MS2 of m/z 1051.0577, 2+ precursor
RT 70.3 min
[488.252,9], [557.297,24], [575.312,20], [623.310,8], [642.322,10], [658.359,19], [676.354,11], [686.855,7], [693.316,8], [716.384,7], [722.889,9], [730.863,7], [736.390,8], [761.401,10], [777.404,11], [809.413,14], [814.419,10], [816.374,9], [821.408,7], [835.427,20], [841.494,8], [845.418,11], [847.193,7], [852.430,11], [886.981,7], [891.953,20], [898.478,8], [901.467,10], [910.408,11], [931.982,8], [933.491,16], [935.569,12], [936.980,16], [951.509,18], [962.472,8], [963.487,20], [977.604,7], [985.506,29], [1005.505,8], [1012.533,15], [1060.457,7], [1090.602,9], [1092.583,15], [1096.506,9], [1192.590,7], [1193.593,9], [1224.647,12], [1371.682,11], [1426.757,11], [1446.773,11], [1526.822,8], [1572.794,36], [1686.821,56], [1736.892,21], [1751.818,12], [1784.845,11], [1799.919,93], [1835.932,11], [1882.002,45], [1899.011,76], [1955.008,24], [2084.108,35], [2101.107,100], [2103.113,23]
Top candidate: VQFTVTTGQKGPQAENIVAL
Posterior probability: 99%
Mods: none | Molecular formula: C93H153N25O30 | Theoretical neutral mass: 2100.1215 Da | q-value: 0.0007 | Neutral mass: 2100.101 Da | Residues whose order the peaks leave open: V1-V5, G8-Q9, G11-Q13, A14-E15
Annotation:
prec	2101.107
b17	1799.919
b18	1899.011
b16	1686.821
b18-NH3	1882.002
b15	1572.794
b19^2+	985.506
b5-H2O	557.297
b17-NH3^2+	891.953
b16-NH3^2+	835.427
b5	575.312
b6-H2O	658.359
b6	676.354
b14-NH3	1426.757
b7	777.404
b10	1090.602
y15	1526.822
b9	962.472
b13^2+	686.855

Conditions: Protease used: trypsin. The experiment used timsTOF Pro as its mass spectrometer.